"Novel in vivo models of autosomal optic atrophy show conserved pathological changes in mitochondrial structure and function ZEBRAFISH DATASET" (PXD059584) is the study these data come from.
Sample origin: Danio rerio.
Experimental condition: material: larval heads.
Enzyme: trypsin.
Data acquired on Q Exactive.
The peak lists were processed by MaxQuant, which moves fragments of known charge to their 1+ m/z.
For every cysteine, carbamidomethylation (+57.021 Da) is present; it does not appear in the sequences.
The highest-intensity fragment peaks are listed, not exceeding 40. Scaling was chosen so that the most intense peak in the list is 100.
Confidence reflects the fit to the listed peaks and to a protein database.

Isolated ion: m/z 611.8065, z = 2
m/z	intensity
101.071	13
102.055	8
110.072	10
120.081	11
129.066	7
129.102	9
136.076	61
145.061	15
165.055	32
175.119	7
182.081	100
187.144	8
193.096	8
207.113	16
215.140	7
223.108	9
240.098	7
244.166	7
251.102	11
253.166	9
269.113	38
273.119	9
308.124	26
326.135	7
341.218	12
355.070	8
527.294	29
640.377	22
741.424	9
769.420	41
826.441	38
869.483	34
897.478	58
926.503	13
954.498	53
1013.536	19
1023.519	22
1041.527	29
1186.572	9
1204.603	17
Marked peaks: {"y1": 182.081, "y2": 269.113, "y3": 326.135, "b4": 527.294, "b5": 640.377, "b6": 769.420, "b7": 826.441, "b8": 897.478, "b9": 954.498, "b10": 1041.527, "y2-H2O": 251.102, "y3-H2O": 308.124, "b2-NH3": 253.166, "b10-H2O": 1023.519, "a6": 741.424, "a8": 869.483, "a9": 926.503, "a10": 1013.536, "internal-GA": 129.066, "internal-GS": 145.061, "internal-GAGS": 273.119, "imm(Q)": 101.071, "imm(E)": 102.055, "imm(Y)": 136.076}
Peptide call: LRQEIEGAGSY
Confidence: 0.99
Close rivals: none in contention
Calculated mass: 1221.5990 Da
Share of listed intensity explained: 79%
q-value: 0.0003
Species: Danio rerio
Termini: one end was not made by the enzyme
Order not fixed by the main ion series: L1-E4